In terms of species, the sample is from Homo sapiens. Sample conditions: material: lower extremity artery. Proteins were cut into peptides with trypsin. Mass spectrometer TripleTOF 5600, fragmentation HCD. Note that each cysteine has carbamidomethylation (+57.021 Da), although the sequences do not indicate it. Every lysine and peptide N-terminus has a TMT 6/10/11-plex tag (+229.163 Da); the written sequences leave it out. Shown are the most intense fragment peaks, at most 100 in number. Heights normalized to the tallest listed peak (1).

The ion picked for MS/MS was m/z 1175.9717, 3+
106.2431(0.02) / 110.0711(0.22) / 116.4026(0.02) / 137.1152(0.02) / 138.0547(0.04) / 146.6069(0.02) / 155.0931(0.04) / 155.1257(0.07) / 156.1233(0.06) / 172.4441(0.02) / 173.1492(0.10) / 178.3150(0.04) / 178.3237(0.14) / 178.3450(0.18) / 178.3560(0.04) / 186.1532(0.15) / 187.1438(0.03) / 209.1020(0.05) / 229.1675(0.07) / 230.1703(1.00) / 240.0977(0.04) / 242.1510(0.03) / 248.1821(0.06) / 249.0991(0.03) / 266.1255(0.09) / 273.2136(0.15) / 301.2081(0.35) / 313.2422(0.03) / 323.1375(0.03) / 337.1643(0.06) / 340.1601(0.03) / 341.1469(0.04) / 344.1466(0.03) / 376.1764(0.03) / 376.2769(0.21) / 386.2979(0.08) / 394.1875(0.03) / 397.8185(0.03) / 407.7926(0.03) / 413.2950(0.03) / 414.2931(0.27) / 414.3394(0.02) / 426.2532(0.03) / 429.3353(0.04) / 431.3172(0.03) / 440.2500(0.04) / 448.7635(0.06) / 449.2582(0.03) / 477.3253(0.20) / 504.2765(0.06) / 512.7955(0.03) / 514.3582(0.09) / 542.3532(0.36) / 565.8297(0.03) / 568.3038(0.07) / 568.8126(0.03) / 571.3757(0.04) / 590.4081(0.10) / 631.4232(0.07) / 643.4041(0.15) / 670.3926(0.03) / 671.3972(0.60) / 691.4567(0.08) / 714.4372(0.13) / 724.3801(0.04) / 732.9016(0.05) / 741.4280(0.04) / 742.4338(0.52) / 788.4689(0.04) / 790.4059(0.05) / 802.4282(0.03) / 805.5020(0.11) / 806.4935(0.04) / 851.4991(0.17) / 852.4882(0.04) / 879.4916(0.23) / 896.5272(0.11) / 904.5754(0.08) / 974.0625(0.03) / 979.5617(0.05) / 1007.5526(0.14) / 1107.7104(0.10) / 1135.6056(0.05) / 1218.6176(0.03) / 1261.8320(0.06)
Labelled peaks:
| m/z | ion |
|---|---|
| 230.1703 | intact tag |
| 671.3972 | b4 |
| 742.4338 | b5 |
| 542.3532 | b3 |
| 301.2081 | b1 |
| 414.2931 | b2 |
| 879.4916 | b6 |
| 110.0711 | imm. H |
| 376.2769 | y1 |
| 477.3253 | y2 |
| 851.4991 | a6 |
| 273.2136 | a1 |
| 643.4041 | a4 |
| 1007.5526 | b7 |
| 714.4372 | a5 |
| 805.5020 | y5 |
| 590.4081 | y3 |
| 514.3582 | a3 |
| 266.1255 | HQ internal |
| 386.2979 | a2 |
| 904.5754 | y6 |
| 691.4567 | y4 |
| 568.3038 | b8++ |
| 631.4232 | y7++ |
| 504.2765 | b7++ |
| 1261.8320 | y7 |
| 337.1643 | AHQ internal |
| 209.1020 | AH internal |
| 790.4059 | b12++ |
| 979.5617 | a7 |
| 1135.6056 | b8 |
| 571.3757 | KVN internal |
| 788.4689 | y5-NH3 |
| 724.3801 | b11-NH3++ |
| 440.2500 | b6++ |
| 974.0625 | y13++ |
| 344.1466 | LDD internal |
| 242.1510 | LQ internal |
| 394.1875 | HQQ internal |
Rank 1: ALQEAHQQTLDDLQAEEDKVNTLTK
Probability correct: 99%
Alternatives: none found
Mods: only the fixed ones
Formula: C143[13C]12H256N37[15N]3O52
Calculated mass: 3524.8931 Da
Matched intensity: 74%
Backbone bonds with an ion: 16 of 24
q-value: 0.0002
Order not fixed by the main ion series: T9-D12, L13-D18